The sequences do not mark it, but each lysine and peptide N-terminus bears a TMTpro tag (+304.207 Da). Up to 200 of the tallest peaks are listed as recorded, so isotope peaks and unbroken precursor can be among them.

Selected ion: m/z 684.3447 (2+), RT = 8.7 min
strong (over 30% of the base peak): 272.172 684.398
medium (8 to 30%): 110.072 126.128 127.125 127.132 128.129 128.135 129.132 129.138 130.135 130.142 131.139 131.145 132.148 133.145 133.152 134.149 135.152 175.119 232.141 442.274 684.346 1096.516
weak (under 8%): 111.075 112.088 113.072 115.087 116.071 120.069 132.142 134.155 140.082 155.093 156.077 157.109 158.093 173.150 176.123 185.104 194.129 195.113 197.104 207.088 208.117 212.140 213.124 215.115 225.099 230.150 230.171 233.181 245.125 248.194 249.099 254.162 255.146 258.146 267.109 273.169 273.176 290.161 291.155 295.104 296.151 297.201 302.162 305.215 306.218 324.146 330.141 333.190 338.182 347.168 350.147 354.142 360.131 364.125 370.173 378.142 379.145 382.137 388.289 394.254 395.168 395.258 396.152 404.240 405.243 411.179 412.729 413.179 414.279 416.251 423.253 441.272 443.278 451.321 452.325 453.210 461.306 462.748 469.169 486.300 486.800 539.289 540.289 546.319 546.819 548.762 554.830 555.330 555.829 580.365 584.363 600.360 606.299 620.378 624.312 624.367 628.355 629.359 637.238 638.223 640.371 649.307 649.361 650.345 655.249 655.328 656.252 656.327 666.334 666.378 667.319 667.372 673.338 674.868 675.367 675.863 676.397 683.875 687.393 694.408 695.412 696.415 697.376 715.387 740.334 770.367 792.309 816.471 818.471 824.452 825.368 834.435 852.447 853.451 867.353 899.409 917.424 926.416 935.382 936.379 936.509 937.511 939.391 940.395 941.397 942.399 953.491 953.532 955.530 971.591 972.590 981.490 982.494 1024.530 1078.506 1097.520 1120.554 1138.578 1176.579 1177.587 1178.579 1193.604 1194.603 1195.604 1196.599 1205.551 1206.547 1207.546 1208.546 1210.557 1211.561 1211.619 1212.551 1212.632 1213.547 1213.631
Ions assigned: 110.072 = imm. H; 111.075 = imm. H 13C; 112.088 = imm. R-NH3; 126.128 = reporter ion; 127.125 = reporter ion; 127.132 = reporter ion; 128.129 = reporter ion; 128.135 = reporter ion; 129.132 = reporter ion; 129.138 = reporter ion; 130.135 = reporter ion; 130.142 = reporter ion; 131.139 = reporter ion; 131.145 = reporter ion; 132.142 = reporter ion; 132.148 = reporter ion; 133.145 = reporter ion; 133.152 = reporter ion; 134.149 = reporter ion; 134.155 = reporter ion; 135.152 = reporter ion; 157.109 = y1-H2O; 158.093 = y1-NH3; 175.119 = y1; 176.123 = y1 13C; 197.104 = int. SH-CO; 207.088 = int. SH-H2O; 225.099 = int. SH; 249.099 = int. HE-H2O; 254.162 = y2-H2O; 255.146 = y2-NH3; 267.109 = int. HE; 272.172 = y2; 273.176 = y2 13C; 305.215 = tag ion; 306.218 = tag ion 13C; 354.142 = int. SHE; 364.125 = int. HED-H2O; 370.173 = y3-NH3; 382.137 = int. HED; 411.179 = int. WSH; 414.279 = a1; 442.274 = b1; 443.278 = b1 13C; 469.169 = int. SHED; 548.762 = b6 2+; 600.360 = a2; 628.355 = b2; 629.359 = b2 13C; 684.346 = precursor 2+; 687.393 = a3; 697.376 = b3-H2O; 715.387 = b3; 740.334 = y6; 824.452 = a4; 834.435 = b4-H2O; 852.447 = b4; 853.451 = b4 13C; 926.416 = y7; 953.491 = a5; 981.490 = b5; 982.494 = b5 13C; 1078.506 = b6-H2O; 1096.516 = b6; 1097.520 = b6 13C
Assignment: HWSHEDPR, very high
Theoretical neutral mass: 1366.6703 Da
Precursor error: +3.3 ppm
Explained intensity: 73%
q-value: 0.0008
Protein: Protein NipSnap homolog 3B (Nipsnap3b, Q9CQE1)
Residues: 211-218
Precursor neutral mass: 1366.675 Da
Stretches of unproven order: none

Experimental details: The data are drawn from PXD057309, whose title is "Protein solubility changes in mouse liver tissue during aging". This sample is of Mus musculus origin. Digestion was done with trypsin. Acquisition: HCD on Orbitrap Exploris 480.